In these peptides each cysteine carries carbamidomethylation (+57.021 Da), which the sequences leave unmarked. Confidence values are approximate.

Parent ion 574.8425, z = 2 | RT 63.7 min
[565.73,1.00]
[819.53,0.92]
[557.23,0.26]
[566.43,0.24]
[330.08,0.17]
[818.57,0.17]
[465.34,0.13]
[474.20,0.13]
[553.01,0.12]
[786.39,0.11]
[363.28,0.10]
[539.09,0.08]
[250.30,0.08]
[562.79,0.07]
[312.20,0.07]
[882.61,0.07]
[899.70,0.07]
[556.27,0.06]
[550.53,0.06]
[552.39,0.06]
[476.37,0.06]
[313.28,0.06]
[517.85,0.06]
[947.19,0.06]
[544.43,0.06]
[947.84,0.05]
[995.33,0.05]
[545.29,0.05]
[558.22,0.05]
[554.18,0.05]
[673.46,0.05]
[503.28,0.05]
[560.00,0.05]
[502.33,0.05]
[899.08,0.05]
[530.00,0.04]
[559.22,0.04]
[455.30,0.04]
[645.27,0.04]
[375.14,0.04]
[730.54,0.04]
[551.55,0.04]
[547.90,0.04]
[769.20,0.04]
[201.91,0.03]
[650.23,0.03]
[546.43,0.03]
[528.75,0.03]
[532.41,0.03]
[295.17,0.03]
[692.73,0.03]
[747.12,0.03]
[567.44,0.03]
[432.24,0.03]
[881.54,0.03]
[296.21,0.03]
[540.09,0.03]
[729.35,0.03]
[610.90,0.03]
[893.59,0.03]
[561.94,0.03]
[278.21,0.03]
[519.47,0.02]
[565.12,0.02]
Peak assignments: y_2 = 250.30; y_3 = 363.28; y_4 = 476.37; y_7 = 819.53; y_8++ = 474.20; y_9++ = 517.85; b_3 = 330.08; b_6 = 673.46; b_7 = 786.39; b_3-H2O = 312.20; b_5-H2O = 556.27; b_5-NH3 = 557.23; b_8-H2O = 881.54; parent-H2O++ = 565.73; b_5-NH3 iso1 = 558.22
Suggested sequence: NSQPFVLLPK(+6) (0.99)
Modified residues: a heavy SILAC label on K10 | Precursor error: +0.7 ppm | Bonds covered: 6 of 9 | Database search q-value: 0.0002 | Source protein: Protein Niban 1 (Niban1, Q3UW53) | Residues: 150-159 | Organism: Mus musculus | Measured neutral mass: 1147.670 Da

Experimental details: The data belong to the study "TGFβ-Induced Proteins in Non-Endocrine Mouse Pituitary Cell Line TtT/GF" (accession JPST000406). The sample analysed here came from Mus musculus. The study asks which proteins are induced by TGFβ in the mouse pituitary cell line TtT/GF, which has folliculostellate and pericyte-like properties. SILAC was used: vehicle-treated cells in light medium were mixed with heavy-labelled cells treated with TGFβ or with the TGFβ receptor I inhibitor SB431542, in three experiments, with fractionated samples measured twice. Experimental condition: strain: TtT/GF; material: cultured cells; silac mix: vehicle (light) and TGFβ (heavy); fraction: fraction 20. The peptides result from digestion with trypsin. Data acquired on LTQ Orbitrap. MS2 resolution: low (0.5 m/z tolerance).